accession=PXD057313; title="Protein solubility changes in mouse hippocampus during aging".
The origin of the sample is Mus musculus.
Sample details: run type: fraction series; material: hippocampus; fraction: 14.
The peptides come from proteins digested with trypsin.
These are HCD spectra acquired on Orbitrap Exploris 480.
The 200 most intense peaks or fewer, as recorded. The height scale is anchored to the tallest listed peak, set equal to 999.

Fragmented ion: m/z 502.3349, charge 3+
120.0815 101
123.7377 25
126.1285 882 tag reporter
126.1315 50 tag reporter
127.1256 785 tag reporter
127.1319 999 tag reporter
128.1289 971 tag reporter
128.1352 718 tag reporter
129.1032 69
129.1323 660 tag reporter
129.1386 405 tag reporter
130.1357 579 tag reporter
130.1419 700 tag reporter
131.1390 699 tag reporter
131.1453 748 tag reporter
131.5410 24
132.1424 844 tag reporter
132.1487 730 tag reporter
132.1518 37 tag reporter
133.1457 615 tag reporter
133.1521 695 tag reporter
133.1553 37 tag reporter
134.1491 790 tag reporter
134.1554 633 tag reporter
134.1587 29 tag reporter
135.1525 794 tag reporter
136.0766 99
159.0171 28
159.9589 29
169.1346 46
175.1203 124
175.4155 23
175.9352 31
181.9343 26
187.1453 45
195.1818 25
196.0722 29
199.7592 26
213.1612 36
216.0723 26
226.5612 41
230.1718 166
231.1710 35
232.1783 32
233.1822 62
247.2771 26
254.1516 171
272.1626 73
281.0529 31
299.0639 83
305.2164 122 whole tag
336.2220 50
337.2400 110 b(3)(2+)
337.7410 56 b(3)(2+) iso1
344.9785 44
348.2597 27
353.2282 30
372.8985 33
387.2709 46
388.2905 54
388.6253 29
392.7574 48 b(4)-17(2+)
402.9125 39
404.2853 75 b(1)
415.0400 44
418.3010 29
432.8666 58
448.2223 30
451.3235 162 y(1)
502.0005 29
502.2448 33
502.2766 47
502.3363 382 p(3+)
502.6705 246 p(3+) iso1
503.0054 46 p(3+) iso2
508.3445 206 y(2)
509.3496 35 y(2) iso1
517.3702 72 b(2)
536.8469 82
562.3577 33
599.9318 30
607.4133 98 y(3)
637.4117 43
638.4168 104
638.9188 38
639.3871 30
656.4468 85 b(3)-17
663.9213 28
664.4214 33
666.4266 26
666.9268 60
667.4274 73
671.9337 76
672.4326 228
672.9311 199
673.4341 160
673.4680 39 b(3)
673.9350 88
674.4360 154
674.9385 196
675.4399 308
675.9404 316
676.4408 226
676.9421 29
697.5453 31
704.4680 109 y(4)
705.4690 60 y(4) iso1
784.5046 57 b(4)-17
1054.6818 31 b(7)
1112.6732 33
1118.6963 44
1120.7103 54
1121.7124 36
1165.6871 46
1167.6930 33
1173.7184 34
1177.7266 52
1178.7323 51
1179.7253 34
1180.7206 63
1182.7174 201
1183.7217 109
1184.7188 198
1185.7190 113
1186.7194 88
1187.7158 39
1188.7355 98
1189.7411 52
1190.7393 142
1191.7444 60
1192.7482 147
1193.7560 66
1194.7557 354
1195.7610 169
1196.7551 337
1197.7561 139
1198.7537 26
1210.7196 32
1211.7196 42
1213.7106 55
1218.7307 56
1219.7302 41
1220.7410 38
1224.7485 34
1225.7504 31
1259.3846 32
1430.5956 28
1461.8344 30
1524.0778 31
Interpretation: [TMTpro]-VLRQPVGK[TMTpro] (prob. 99%)
Calculated monoisotopic mass: 1503.9746 Da
Bond coverage: 7 of 7
Source protein: Amine oxidase [flavin-containing] B (Maob, Q8BW75)
Protein positions: 413-420
Observed mass: 1503.983 Da
Residues whose order the peaks leave open: none